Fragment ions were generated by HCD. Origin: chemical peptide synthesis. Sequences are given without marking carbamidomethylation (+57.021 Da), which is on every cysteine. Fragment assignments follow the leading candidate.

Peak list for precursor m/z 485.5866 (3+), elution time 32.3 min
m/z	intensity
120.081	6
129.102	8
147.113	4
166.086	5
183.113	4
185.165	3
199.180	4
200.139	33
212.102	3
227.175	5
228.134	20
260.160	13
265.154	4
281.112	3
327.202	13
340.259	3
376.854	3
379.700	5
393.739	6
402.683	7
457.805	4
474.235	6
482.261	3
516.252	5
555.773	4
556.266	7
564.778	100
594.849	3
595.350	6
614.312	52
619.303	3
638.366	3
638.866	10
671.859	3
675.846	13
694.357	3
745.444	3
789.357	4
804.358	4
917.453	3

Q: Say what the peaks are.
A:
y9++ 564.778
y10++ 614.312
a2 200.139
b2 228.134
b3 327.202
y1-H2O 129.102
y9-NH3++ 556.266
imm(F) 120.081
y8++ 516.252
y1 147.113
y6 789.357
y9-H2O++ 555.773
y7 917.453
y9+++ 376.854
internal-PN 212.102
y4 482.261

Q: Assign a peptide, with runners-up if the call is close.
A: NLVPNKCFTSFK, 0.99